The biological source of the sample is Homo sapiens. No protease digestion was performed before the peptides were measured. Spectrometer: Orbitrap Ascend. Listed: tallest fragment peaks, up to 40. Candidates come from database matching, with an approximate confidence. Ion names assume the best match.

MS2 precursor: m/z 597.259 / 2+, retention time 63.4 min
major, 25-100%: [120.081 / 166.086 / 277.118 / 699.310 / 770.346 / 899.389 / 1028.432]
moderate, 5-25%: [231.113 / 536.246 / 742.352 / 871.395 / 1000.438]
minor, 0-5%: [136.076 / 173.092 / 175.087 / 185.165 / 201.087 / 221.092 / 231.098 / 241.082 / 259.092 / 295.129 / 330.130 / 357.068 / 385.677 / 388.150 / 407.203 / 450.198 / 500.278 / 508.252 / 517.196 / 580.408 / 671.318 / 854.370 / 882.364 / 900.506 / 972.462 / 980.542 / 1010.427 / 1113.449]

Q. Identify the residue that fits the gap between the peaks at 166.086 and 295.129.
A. With a residue mass of 129.043, glutamate (E) matches the gap of 129.043.

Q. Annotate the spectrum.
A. 120.08: imm. F, 136.08: imm. Y, 166.09: y1, 173.09: internal-AE-CO, 201.09: internal-AE, 231.10: internal-EE-CO, 241.08: internal-EE-H2O, 259.09: internal-EE, 277.12: y2-H2O, 295.13: y2, 330.13: internal-AEE, 385.68: b6++, 407.20: b3, 450.20: b7++, 508.25: a4, 536.25: b4, 671.32: a5, 699.31: b5, 742.35: a6, 770.35: b6, 871.40: a7, 882.36: b7-NH3, 899.39: b7, 1000.44: a8, 1010.43: b8-H2O, 1028.43: b8

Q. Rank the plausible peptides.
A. RYSEYAEEF
Match probability: 0.99
Alternatives: n/a

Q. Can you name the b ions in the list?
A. b3, b4, b5, b6, b7 and b8.

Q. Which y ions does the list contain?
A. y1 and y2.

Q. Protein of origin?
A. Phosphatidylinositol-3,5-bisphosphate 3-phosphatase MTMR6 (MTMR6, Q9Y217), residues 594 to 602.

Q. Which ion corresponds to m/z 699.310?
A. The signal at m/z 699.310 corresponds to b5, namely the first 5 residues (RYSEY), charge 1+.